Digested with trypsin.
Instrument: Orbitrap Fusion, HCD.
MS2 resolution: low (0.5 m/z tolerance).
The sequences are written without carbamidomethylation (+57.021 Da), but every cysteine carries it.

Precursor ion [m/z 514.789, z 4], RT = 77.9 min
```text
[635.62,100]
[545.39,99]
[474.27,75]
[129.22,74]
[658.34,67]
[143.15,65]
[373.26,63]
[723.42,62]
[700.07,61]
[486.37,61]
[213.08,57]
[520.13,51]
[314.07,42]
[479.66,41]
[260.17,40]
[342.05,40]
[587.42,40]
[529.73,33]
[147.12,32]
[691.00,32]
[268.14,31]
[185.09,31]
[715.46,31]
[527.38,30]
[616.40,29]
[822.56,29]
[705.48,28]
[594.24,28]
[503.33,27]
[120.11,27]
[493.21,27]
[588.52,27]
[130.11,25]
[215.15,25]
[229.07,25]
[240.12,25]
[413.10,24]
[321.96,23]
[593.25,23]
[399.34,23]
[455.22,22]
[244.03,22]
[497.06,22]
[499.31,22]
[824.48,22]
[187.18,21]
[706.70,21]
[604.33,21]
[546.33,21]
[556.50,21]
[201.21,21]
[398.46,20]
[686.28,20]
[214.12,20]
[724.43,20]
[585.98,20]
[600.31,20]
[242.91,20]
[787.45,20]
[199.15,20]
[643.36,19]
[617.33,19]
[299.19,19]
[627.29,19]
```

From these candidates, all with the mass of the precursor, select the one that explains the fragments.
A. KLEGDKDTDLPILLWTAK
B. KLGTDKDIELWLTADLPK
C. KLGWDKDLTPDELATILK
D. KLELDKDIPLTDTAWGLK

Candidate C. Matched b and y ions per candidate: 4 for A, 8 for B, 17 for C and 8 for D.

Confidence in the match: 99%
Labelled peaks: 635.62 [b11^2+], 545.39 [y5], 474.27 [y4], 658.34 [y6], 373.26 [y3], 700.07 [b12^2+], 486.37 [y13^3+], 260.17 [y2], 529.73 [b9^2+], 147.12 [y1], 187.18 [y3^2+], 546.33 [y5 isotope], 600.31 [b5], 787.45 [y7], 299.19 [b3]